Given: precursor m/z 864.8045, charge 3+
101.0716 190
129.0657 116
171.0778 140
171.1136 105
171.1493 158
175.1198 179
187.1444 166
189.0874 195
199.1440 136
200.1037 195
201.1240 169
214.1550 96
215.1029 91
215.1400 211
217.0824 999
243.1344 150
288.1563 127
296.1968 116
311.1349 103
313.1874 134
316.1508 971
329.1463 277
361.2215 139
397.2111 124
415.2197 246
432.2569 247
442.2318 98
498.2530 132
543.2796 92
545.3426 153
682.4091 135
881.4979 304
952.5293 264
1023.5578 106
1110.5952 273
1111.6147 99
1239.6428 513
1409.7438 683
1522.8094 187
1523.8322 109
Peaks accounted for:
175.1198  y1 +R
361.2215  y3 +SV
432.2569  y4 +A
545.3426  y5 +I
682.4091  y6 +H
881.4979  y8 +AQ
952.5293  y9 +A
1023.5578  y10 +A
1110.5952  y11 +S
1239.6428  y12 +E
1409.7438  y14 +GI
1522.8094  y15 +L
217.0824  b2 +TD
316.1508  b3 +V
415.2197  b4 +V
397.2111  b4-18
498.2530  b5-18
189.0874  a2
288.1563  a3
171.1136  internal LG
171.1493  internal VV-28
187.1444  internal TL-28
199.1440  internal VV
200.1037  internal AQ
201.1240  internal VT
215.1029  internal DV
215.1400  internal TL
243.1344  internal LE
311.1349  internal EAQ-18
313.1874  internal AQL
329.1463  internal EAQ
442.2318  internal LEAQ
101.0716  immonium Q
Potential peptides:
1. TDVVTLEAQLLGIESAAAQHIASVR [0.99]
Modified residues: none
Elemental formula: C112H190N32O38
Precursor mass error: -0.1 ppm
Matched intensity: 91%
Backbone bonds with an ion: 15 of 24
From protein: Hypothetical membrane spanning protein (H16_A0446, Q0KEH5)
Species: Cupriavidus necator
Precursor neutral mass: 2591.392 Da

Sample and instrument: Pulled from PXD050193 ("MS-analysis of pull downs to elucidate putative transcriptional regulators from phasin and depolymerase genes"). The sample was taken from Cupriavidus necator H16. Experimental condition: strain: Re2058/pCB113 (derived from H16); material: promoter pull-down eluate from crude protein extract; medium: mineral salts medium with canola oil and urea; treatment: promoter DNA pull-down. Digested with trypsin. Tandem mass spectra were obtained on Q Exactive HF. Note that fragments of known charge are reported as if singly charged.